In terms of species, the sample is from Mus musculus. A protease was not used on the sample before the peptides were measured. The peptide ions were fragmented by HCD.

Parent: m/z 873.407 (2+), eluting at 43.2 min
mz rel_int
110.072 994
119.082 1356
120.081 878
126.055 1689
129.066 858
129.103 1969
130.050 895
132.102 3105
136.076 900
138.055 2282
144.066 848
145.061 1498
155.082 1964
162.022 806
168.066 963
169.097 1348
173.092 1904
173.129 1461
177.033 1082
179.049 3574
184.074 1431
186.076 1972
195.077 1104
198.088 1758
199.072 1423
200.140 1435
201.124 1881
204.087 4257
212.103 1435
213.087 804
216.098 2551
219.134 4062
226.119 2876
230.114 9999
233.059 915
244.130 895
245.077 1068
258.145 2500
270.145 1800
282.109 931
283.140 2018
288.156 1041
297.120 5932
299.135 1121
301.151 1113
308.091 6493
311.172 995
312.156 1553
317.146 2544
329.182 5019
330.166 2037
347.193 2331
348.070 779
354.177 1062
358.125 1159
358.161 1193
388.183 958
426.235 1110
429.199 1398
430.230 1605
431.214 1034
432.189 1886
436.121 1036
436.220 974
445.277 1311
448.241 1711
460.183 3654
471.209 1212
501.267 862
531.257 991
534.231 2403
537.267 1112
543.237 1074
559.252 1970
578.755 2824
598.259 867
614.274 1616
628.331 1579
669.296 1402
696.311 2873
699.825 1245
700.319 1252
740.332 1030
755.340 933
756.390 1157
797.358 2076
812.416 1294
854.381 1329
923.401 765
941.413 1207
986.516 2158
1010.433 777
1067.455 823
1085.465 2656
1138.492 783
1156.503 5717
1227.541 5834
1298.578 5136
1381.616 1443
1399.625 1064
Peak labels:
mz,ion
132.102,y1 +L
219.134,y2 +S
347.193,y3 +Q
448.241,y4 +T
297.120,b3 +[-17.0265]-QGQ
460.183,b4 +Y
559.252,b5 +V
696.311,b6 +H
797.358,b7 +T
854.381,b8 +G
941.413,b9 +S
471.209,b9²⁺
1085.465,b11 +SG
543.237,b11²⁺
1156.503,b12 +A
578.755,b12²⁺
1227.541,b13 +A
614.274,b13²⁺
1298.578,b14 +A
1399.625,b15 +T
700.319,b15²⁺
201.124,y2-H2O
329.182,y3-H2O
330.166,y3-NH3
430.230,y4-H2O
431.214,y4-NH3
501.267,y5-H2O
923.401,b9-H2O
1010.433,b10-H2O
1067.455,b11-H2O
534.231,b11-H2O²⁺
1138.492,b12-H2O
1381.616,b15-H2O
755.340,b16-H2O²⁺
432.189,a4
531.257,a5
129.066,int GA
145.061,int GS
155.082,int AT-H2O
173.092,int AT
198.088,int QS-H2O
212.103,int TQ-H2O
216.098,int QS
226.119,int AAT-H2O
230.114,int TQ
244.130,int AAT
283.140,int ATQ-H2O
299.135,int TQS-H2O
301.151,int ATQ
317.146,int TQS
388.183,int ATQS
110.072,Imm-H
136.076,Imm-Y
Likeliest peptide: [-17.0265]-QGQYVHTGSSGAAATQSL 99%
Molecular formula: C73H112N22O28; Calculated mass: 1744.8016 Da; Matched intensity: 62%; Protein match: Fructose-bisphosphate aldolase B (Aldob, Q91Y97); Position in protein: 340-357; Organism: Mus musculus; Measured neutral mass: 1744.799 Da; Order taken from the database: Q1-Q3, S10-G11